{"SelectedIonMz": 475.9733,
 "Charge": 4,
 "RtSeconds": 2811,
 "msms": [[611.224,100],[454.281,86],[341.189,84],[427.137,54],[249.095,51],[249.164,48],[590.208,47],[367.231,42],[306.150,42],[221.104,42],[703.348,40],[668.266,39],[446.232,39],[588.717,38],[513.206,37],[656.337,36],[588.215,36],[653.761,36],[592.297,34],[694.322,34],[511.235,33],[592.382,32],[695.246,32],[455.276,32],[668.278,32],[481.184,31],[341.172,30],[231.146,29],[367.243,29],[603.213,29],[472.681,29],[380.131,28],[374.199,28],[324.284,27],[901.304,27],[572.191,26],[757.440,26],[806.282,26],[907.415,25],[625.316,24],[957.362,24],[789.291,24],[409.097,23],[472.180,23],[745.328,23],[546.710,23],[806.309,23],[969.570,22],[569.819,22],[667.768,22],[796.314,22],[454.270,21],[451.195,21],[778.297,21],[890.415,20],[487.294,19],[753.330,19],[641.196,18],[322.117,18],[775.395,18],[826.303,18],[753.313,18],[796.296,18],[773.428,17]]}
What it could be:
1. EHC[Carbamidomethyl]YSFHMELLLGHK: 99%
Modifications: carbamidomethylation on C3; Formula: C85H125N23O23S2; Mass error: -6.3 ppm; Matched intensity: 32%; Bonds covered: 8 of 14; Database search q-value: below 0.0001; Order not shown by the fragments: E1-C3, S5-H7, G13-K15
Fragment ions:
249.095 → b_2-H2O+
341.189 → y_3+
427.137 → b_3+
454.281 → y_4+
472.180 → b_7-H2O++
481.184 → b_7++
511.235 → internal HMEL
546.710 → b_8++
572.191 → b_4-H2O+
590.208 → b_4+
611.224 → b_9++
656.337 → y_11++
667.768 → b_10++
806.282 → b_6-H2O+

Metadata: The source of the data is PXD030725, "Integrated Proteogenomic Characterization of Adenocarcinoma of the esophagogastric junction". Sampled organism(s): Homo sapiens. Recorded for this sample: material: esophagogastric junction tissue. The peptides result from digestion with trypsin. Measured on autoflex.